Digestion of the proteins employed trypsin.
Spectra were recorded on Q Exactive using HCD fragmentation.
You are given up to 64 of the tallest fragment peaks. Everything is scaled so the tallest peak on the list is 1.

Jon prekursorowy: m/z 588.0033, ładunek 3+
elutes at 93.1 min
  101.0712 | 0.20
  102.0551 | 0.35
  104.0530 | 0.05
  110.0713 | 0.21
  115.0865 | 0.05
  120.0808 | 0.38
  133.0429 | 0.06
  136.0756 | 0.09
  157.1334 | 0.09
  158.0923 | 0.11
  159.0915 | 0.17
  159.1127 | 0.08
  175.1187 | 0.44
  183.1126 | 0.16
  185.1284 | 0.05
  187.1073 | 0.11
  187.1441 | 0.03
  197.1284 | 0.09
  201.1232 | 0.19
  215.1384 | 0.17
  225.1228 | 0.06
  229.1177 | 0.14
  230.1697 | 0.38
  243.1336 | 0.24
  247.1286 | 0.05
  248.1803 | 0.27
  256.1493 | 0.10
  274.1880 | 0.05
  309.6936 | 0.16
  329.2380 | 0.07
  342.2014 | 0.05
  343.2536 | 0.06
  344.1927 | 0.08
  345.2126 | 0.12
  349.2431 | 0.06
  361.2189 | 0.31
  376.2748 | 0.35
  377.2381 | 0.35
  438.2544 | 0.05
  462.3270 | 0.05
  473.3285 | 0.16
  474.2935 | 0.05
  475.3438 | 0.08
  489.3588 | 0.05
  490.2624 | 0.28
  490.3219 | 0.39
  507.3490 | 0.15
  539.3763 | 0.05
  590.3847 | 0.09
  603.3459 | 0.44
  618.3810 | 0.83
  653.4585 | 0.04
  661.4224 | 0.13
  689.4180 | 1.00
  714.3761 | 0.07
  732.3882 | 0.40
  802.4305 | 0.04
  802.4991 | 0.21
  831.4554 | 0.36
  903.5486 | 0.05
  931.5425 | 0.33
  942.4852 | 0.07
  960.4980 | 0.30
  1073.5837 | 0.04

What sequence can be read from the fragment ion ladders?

The 3+ precursor ion, m/z 588.0033, has neutral mass 1760.988 Da.

y ladder, read from the C-terminal end, beginning with water plus a proton (19.018):
y1 175.1187: +156.1009 = R
y2 274.1880: +99.0693 = V
y3 361.2189: +87.0309 = S
y4 490.2624: +129.0435 = E
y5 603.3459: +113.0835 = L/I
y6 732.3882: +129.0423 = E
y7 831.4554: +99.0672 = V
y8 960.4980: +129.0426 = E
y9 1073.5837: +113.0857 = L/I
Intact peptide (MH+) less the final y ion: 688.41 = a gap (residues unknown)

From the N-terminus, the b series, with one proton (1.007) as its origin:
b1 377.2381: +376.2308 = F with the terminal +229.16
b2 490.3219: +113.0838 = L/I
b3 618.3810: +128.0591 = Q
b4 689.4180: +71.0370 = A
b5 802.4991: +113.0811 = L/I
b6 931.5425: +129.0434 = E

We match the spectrum to [+229.1629]-FLQALEVELESVR, calculated mass 1760.988 Da. The mass differences alone cannot distinguish L from I.

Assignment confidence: 99%
Assigned peaks: Imm-Q (101.0712), Imm-E (102.0551), Imm-F (120.0808), int AL-CO (157.1334), y1-NH3 (158.0923), int SV-CO (159.1127), y1 (175.1187), int AL (185.1284), int SV (187.1073), int EV-CO (201.1232), int LE-CO (215.1384), int LE-H2O (225.1228), int EV (229.1177), intact tag (230.1697), int LE (243.1336), y2 (274.1880), int LEV (342.2014), y3-NH3 (344.1927), a1 (349.2431), y3 (361.2189), b1 (377.2381), a2 (462.3270), y4 (490.2624), b2 (490.3219), a3 (590.3847), y5 (603.3459), b3 (618.3810), a4 (661.4224), b4 (689.4180), y6-H2O (714.3761), y6 (732.3882), b5 (802.4991), y7 (831.4554), a6 (903.5486), b6 (931.5425), y8-H2O (942.4852), y8 (960.4980), y9 (1073.5837)